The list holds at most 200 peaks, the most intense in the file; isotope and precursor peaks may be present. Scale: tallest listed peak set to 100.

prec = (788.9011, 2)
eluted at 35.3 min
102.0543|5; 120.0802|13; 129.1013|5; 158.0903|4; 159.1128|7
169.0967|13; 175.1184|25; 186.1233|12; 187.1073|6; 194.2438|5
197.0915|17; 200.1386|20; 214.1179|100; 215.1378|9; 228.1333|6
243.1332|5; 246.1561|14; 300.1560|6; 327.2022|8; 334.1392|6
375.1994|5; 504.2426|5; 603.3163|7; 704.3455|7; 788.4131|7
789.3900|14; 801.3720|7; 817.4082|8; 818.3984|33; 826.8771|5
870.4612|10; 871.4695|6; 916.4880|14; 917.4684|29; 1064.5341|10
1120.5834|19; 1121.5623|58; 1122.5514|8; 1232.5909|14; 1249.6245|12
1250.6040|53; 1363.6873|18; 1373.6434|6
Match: VNIEGFVNTVEQ(deam)AR
Match confidence: 0.99
Calculated monoisotopic mass: 1575.7893 Da
Mass error: -1.0 ppm
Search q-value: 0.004
Neutral mass: 1575.788 Da
Order taken from the database: V1-N2
Assigned peaks: [(214.12, "b2"), (1121.56, "y10"), (1250.60, "y11"), (818.40, "y7"), (917.47, "y8"), (175.12, "y1"), (200.14, "int. NI-CO"), (1363.69, "y12"), (197.09, "b2-NH3"), (1232.59, "y11-H2O"), (246.16, "y2"), (120.08, "imm. F"), (186.12, "a2"), (1064.53, "y9"), (215.14, "int. IE-CO"), (327.20, "b3"), (704.35, "y6"), (801.37, "y7-NH3"), (603.32, "y5"), (334.14, "int. EGF"), (228.13, "int. NI"), (300.16, "int. IEG"), (243.13, "int. IE"), (504.24, "y4"), (102.05, "imm. E"), (375.20, "y3"), (158.09, "y1-NH3")]

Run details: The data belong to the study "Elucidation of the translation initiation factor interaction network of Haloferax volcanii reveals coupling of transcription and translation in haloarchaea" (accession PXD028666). The sample comes from Haloferax volcanii. Conditions of this sample: material: cytoplasmic extract, nickel affinity eluate; extract: His6-tag co-affinity isolation, tryptic digest. Proteolysis was carried out with trypsin. The spectra come from LTQ Orbitrap Velos, and fragmentation was by HCD.